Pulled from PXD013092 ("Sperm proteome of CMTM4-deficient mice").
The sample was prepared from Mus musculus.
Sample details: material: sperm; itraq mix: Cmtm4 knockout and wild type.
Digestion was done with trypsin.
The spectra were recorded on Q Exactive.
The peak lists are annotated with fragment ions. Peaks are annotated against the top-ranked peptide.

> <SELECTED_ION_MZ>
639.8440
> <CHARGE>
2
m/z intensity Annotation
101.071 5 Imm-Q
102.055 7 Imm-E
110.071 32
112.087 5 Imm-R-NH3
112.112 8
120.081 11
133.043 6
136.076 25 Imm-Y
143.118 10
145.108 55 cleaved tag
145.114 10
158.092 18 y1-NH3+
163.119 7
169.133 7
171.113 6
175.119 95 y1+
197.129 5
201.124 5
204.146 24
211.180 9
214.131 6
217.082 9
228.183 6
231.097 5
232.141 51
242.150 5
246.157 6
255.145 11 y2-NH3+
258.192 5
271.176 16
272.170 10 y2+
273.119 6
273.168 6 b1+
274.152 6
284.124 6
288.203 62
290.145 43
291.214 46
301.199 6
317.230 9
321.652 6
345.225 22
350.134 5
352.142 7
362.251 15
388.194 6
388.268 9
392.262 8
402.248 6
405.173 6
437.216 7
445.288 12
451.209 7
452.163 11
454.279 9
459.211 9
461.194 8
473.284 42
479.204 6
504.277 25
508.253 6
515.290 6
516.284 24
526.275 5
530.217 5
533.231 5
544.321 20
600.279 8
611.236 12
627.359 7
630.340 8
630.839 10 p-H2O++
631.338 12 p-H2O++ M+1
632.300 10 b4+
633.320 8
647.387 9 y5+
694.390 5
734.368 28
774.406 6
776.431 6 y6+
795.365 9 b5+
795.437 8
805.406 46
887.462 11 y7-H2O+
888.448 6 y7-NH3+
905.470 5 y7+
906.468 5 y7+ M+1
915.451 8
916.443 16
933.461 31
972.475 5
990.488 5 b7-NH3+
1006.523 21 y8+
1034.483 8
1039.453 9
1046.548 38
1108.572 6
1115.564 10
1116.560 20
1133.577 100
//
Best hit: [iTRAQ4plex]-QTEEYVLPR, 95%
Mods: an iTRAQ 4-plex tag on the N-terminus
Chemical formula: C54[13C]3H91N14[15N]O18
Mass error: -0.2 ppm
Matched intensity: 24%
Cleavages seen: 7 of 8
Organism: Mus musculus
Precursor neutral mass: 1277.673 Da
Stretches of unproven order: V6-L7
Likely interfering peptide: [iTRAQ4plex]-SLQATESELR (2+, m/z 639.34): y2+ 288.203, b2+ 345.225, b3+ 473.284, y4+ 504.277, b4+ 544.321, y5+ 633.320, y6+ 734.368, b6+ 774.406, y7+ 805.406, y8+ 933.461, y9+ 1046.548